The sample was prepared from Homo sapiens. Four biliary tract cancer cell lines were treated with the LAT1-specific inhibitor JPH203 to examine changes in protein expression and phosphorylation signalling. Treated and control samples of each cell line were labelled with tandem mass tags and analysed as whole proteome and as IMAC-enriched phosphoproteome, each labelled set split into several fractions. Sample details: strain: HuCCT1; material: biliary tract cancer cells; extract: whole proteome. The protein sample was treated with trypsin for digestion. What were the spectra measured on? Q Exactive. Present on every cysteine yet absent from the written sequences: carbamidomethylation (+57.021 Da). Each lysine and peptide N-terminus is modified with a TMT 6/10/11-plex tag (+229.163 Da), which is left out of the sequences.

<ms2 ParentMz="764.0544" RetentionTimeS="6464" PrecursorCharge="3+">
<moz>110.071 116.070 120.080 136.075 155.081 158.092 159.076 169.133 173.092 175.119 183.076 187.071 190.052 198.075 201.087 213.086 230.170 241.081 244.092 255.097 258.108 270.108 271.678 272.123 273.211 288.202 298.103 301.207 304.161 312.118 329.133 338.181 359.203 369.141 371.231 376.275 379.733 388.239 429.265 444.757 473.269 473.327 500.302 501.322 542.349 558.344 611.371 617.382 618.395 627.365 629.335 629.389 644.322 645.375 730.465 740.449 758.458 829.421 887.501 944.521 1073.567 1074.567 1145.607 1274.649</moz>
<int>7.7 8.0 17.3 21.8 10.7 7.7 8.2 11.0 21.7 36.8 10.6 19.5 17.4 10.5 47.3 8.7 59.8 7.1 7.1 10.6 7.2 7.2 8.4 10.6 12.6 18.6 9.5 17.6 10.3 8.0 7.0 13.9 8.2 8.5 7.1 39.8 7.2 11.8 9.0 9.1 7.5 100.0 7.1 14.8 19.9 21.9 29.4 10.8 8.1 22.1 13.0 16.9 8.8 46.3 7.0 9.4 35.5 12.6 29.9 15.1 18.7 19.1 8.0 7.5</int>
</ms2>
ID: AQAEAQ[Deamidated]Q[Deamidated]PTFDALRDELR
ID confidence: 70%
Other possibilities: AQAEAQ[Deamidated]QPTFDALRDELR with an M+1 precursor - 5%
The 1 Da shift has two readings: isotope or deamidation.
Neutral mass: 2289.141 Da
Ions assigned, taking the likeliest candidate: 175.119 (y1); 288.202 (y2); 301.207 (b1); 429.265 (b2); 500.302 (b3); 829.421 (b6); 158.092 (y1-NH3); 273.211 (a1); 120.080 (imm(F)); 230.170 (intact tag)